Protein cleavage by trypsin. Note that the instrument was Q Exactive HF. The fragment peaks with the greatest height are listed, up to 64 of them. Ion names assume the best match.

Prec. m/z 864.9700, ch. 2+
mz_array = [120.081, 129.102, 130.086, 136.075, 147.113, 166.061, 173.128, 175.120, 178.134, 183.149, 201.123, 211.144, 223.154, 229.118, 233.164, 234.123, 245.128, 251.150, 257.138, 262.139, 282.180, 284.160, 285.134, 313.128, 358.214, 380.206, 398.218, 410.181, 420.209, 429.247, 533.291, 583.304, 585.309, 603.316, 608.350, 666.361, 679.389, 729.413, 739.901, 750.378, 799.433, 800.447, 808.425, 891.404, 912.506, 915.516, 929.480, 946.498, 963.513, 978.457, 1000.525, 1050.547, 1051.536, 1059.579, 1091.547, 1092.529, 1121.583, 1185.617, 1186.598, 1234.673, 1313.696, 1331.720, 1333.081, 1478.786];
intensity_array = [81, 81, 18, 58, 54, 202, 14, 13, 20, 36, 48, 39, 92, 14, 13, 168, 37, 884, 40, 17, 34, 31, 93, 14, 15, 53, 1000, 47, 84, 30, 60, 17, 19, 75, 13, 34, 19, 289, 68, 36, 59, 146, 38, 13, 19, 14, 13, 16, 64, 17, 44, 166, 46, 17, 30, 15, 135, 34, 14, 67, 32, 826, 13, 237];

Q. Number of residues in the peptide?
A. Length: 16 residues.

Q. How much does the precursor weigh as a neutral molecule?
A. Mass (neutral) 1727.925 Da, computed as (m/z − 1.00728) × 2.

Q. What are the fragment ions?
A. 147.11 (y_1 +K), 262.14 (y_2 +D), 420.21 (y_4 +SA), 533.29 (y_5 +I), 729.41 (y_7 +PV), 800.45 (y_8 +A), 963.51 (y_9 +Y), 1050.55 (y_10 +S), 1121.58 (y_11 +A), 1234.67 (y_12 +L), 1331.72 (y_13 +P), 666.36 (y_13++), 1478.79 (y_14 +F), 739.90 (y_14++), 808.43 (y_15++ +H), 251.15 (b_2 +IH), 398.22 (b_3 +F), 608.35 (b_5 +PL), 679.39 (b_6 +A), 929.48 (b_8 +SY), 1000.53 (b_9 +A), 129.10 (y_1-H2O), 130.09 (y_1-NH3), 1313.70 (y_13-H2O), 380.21 (b_3-H2O), 223.15 (a_2), 173.13 (internal IS-CO), 183.15 (internal PL-CO), 201.12 (internal IS), 211.14 (internal PL), 245.13 (internal FP), 257.14 (internal HF-CO), 282.18 (internal PLA), 285.13 (internal HF), 358.21 (internal FPL), 429.25 (internal FPLA), 583.30 (internal PVISAD), 603.32 (internal PLASYA), 120.08 (imm F), 136.08 (imm Y)

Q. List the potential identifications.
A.
* IHFPLASYAPVISADK (firm)

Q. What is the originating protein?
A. Tubulin alpha chain (A0A7M7QFQ4), residues 264 to 279 (shared; other genes: 1).